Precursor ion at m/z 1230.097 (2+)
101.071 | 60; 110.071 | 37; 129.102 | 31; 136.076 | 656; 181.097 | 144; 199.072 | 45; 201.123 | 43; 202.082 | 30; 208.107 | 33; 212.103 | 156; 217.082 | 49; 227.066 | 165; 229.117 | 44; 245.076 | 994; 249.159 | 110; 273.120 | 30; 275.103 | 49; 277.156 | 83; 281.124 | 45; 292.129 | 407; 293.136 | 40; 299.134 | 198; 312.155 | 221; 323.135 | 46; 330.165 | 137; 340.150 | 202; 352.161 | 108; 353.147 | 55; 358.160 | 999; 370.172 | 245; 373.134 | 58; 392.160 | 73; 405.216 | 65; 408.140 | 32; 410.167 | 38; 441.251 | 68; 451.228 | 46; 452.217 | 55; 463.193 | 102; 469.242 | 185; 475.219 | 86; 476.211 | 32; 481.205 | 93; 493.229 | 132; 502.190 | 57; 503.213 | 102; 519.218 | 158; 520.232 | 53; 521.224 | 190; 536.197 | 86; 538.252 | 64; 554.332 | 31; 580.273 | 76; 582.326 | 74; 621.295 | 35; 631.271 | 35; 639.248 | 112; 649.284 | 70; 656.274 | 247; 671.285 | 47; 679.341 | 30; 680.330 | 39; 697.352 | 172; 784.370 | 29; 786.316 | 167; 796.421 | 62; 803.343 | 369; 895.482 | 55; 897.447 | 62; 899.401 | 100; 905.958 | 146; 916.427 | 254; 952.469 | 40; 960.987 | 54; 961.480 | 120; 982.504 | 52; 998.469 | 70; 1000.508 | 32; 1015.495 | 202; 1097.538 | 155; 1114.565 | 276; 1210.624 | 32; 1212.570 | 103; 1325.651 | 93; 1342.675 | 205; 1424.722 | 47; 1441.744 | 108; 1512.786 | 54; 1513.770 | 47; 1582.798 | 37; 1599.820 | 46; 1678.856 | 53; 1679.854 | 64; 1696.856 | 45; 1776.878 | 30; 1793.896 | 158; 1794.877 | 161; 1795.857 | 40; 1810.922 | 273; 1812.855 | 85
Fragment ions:
519.218 → y4+
656.274 → y5+
803.343 → y6+
916.427 → y7+
1015.495 → y8+
1114.565 → y9+
1342.675 → y11+
1441.744 → y12+
1512.786 → y13+
1599.820 → y14+
1810.922 → y16+
905.958 → y16++
245.076 → b2+
358.160 → b3+
521.224 → b4+
649.284 → b5+
502.190 → y4-NH3+
639.248 → y5-NH3+
786.316 → y6-NH3+
899.401 → y7-NH3+
998.469 → y8-NH3+
1097.538 → y9-NH3+
1325.651 → y11-NH3+
1424.722 → y12-NH3+
1582.798 → y14-NH3+
1793.896 → y16-NH3+
897.447 → y16-NH3++
960.987 → y17-H2O++
961.480 → y17-NH3++
227.066 → b2-H2O+
340.150 → b3-H2O+
503.213 → b4-H2O+
631.271 → b5-H2O+
217.082 → a2+
330.165 → a3+
493.229 → a4+
201.123 → internal DI-CO
202.082 → internal NS
212.103 → internal PN
229.117 → internal DI
249.159 → internal IY-CO
273.120 → internal NSA
277.156 → internal IY
281.124 → internal PNS-H2O
292.129 → internal YQ
299.134 → internal PNS
370.172 → internal PNSA
405.216 → internal IYQ
469.242 → internal PNSAV
582.326 → internal PNSAVL
101.071 → immonium Q
110.071 → immonium H
136.076 → immonium Y
Call: EDIYQPNSAVLDVVIFHRDDN, confident, 99%
Elemental formula: C108H163N29O37
Monoisotopic mass: 2458.1765 Da
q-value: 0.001
Protein's organism: Diaphorina citri
Observed mass: 2458.179 Da
Order not fixed by the main ion series: E1-D2, P6-N7, L11-D12, R18-N21

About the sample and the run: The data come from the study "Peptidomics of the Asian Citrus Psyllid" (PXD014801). The sample originates from Diaphorina citri. The peptides went into the measurement without being digested by a protease. The mass spectrometer was Orbitrap Fusion Lumos.